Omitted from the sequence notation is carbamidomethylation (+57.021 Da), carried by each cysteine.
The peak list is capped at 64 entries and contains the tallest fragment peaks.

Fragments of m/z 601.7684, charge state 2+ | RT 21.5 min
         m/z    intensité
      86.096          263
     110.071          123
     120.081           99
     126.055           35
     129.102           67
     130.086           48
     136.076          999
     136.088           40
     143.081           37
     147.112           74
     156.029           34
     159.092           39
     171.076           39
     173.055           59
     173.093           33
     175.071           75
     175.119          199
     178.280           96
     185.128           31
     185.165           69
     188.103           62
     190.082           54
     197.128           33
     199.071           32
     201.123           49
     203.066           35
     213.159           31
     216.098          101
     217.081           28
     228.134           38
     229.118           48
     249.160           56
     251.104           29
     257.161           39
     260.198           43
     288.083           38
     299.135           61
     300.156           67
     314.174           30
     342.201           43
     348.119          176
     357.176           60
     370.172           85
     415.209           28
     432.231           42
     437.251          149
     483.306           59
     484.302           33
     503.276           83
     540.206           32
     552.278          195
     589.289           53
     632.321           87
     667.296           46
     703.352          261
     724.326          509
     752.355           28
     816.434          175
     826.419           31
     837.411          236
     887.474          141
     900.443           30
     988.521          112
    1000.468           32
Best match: DSYLGDDYVR, firm, 99%
Modified residues: none | Theoretical neutral mass: 1201.5251 Da | Precursor mass error: -2.4 ppm | Explained intensity: 50% | Backbone bonds with an ion: 6 of 9 | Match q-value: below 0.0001 | Protein match: Serotransferrin (TF, Q29443) | Neutral mass: 1201.522 Da
Annotation: 175.119: y(1), 437.251: y(3), 552.278: y(4), 724.326: y(6), 837.411: y(7), 1000.468: y(8), 203.066: b(2), 257.161: y(2)-NH3, 348.119: b(3)-H2O, 175.071: a(2), 173.055: GD internal, 251.104: SY internal, 288.083: GDD internal, 86.096: L/I immonium, 136.076: Y immonium

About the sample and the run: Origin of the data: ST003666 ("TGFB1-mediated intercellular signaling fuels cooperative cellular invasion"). Sample origin: Homo sapiens. Experimental condition: material: conditioned medium; strain: leader subpopulation. Cleaved with trypsin. Mass spectrometer: Thermo Orbitrap Fusion Lumos Tribrid. Fragmentation method: HCD.